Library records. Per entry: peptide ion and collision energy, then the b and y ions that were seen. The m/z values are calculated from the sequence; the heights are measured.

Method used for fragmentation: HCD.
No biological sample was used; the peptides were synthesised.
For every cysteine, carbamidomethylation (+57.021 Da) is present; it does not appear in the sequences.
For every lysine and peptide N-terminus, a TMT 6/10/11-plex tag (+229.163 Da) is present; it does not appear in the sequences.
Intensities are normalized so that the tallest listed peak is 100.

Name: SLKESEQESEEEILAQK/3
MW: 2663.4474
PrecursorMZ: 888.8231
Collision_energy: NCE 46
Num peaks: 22
317.202 56 b(1)
376.276 100 y(1)
394.276 12 b(3)++
430.286 29 b(2)
458.797 24 b(4)++
502.313 15 b(5)++
504.334 47 y(2)
566.834 37 b(6)++
575.371 69 y(3)
630.864 30 b(7)++
688.456 31 y(4)
695.385 31 b(8)++
738.901 15 b(9)++
787.544 7 b(3)
801.540 6 y(5)
803.422 14 b(10)++
867.944 5 b(11)++
916.587 7 b(4)
930.582 4 y(6)
1003.619 5 b(5)
1132.661 5 b(6)
1260.720 2 b(7)

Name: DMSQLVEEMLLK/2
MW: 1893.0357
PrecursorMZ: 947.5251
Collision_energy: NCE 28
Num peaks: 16
376.276 100 y(1)
489.360 68 y(2)
602.444 16 y(3)
691.328 57 b(4)
733.484 41 y(4)
804.412 52 b(5)
862.527 30 y(5)
903.481 62 b(6)
991.570 59 y(6)
1032.523 50 b(7)
1090.638 32 y(7)
1161.566 32 b(8)
1203.722 22 y(8)
1292.606 29 b(9)
1405.690 36 b(10)
1518.775 15 b(11)

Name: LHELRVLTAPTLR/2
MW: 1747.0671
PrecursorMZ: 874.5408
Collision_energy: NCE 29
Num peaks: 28
175.119 100 y(1)
288.203 10 y(2)
343.254 47 b(1)
480.313 24 b(2)
486.303 18 y(4)
513.825 2 y(9)++
545.850 5 b(7)++
557.341 11 y(5)
570.367 24 y(10)++
596.374 8 b(8)++
609.356 37 b(3)
631.893 10 b(9)++
634.888 4 y(11)++
658.388 11 y(6)
680.419 8 b(10)++
703.417 14 y(12)++
722.440 14 b(4)
730.943 20 b(11)++
771.472 16 y(7)
787.485 27 b(12)++
870.541 24 y(8)
878.541 10 b(5)
1090.693 4 b(7)
1139.726 13 y(10)
1191.741 5 b(8)
1262.778 16 b(9)
1460.879 5 b(11)
1573.963 36 b(12)

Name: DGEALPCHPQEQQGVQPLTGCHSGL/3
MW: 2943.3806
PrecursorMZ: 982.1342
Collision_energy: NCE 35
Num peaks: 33
345.197 13 b(1)
402.219 4 b(2)
413.214 26 y(4)
531.261 27 b(3)
555.266 12 b(8)++
573.245 6 y(5)
602.298 59 b(4)
603.792 2 b(9)++
630.266 11 y(6)
667.822 14 b(10)++
715.382 100 b(5)
731.314 11 y(7)
732.343 16 b(11)++
741.362 2 y(14)++
796.372 13 b(12)++
812.435 3 b(6)
844.398 2 y(8)
860.402 11 b(13)++
888.912 19 b(14)++
918.439 2 y(17)++
938.446 14 b(15)++
941.451 25 y(9)
972.466 27 b(7)
1002.476 14 b(16)++
1069.510 1 y(10)
1107.544 2 b(18)++
1109.525 22 b(8)
1168.578 1 y(11)
1207.571 1 y(22)++
1225.599 3 y(12)
1334.636 1 b(10)
1463.679 2 b(11)
1835.870 1 y(17)

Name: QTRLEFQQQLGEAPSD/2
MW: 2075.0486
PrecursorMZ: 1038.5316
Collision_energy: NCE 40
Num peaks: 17
221.077 30 y(2)
318.130 100 y(3)
358.229 17 b(1)
389.167 9 y(4)
459.276 8 b(2)
615.378 14 b(3)
630.849 58 b(8)++
694.878 96 b(9)++
751.420 29 b(10)++
779.931 42 b(11)++
844.452 28 b(12)++
857.504 22 b(5)
1004.573 16 b(6)
1132.631 19 b(7)
1260.690 27 b(8)
1388.748 13 b(9)
1687.896 14 b(12)

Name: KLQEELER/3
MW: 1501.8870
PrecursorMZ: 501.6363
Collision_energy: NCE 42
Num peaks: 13
175.119 100 y(1)
294.218 23 b(1)++
304.162 8 y(2)
350.760 15 b(2)++
414.789 25 b(3)++
417.246 23 y(3)
479.310 37 b(4)++
543.832 54 b(5)++
546.288 17 y(4)
587.428 5 b(1)
600.374 9 b(6)++
664.895 12 b(7)++
916.473 10 y(7)